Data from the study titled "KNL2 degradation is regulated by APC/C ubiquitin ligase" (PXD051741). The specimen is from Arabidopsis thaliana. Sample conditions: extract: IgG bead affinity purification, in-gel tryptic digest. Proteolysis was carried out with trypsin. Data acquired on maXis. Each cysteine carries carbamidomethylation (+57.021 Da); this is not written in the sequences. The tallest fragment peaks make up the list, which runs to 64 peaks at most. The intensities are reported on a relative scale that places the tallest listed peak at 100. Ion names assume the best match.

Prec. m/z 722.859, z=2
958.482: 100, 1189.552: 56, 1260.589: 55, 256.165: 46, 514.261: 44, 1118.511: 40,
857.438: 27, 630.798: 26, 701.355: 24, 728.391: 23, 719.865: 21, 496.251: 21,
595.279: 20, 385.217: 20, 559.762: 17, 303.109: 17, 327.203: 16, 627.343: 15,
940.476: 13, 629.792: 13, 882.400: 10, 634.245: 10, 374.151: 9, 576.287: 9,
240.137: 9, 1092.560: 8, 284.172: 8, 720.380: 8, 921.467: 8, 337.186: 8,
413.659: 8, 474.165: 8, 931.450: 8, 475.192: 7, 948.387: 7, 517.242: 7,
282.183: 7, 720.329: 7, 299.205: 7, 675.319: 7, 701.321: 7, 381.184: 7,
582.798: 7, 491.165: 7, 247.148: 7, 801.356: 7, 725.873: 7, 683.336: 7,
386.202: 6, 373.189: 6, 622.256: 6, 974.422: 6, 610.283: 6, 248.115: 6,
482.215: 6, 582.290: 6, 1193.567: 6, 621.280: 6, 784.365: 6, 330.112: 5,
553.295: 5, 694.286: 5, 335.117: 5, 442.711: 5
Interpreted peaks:
256.165,b3
284.172,y2
303.109,internal AAC
327.203,b4
385.217,y3
496.251,y4-H2O
514.261,y4
559.762,y9²⁺
595.279,y10²⁺
627.343,y5
630.798,y11²⁺
728.391,y6
857.438,y7
931.450,b9
940.476,y8-H2O
958.482,y8
1118.511,y9
1189.552,y10
1260.589,y11
Candidate sequences:
  AIAACTETIETHK (confidence 0.99)
Matched intensity: 62%
Cleavages seen: 10 of 12
Observed mass: 1443.703 Da
Order taken from the database: A1-I2, H12-K13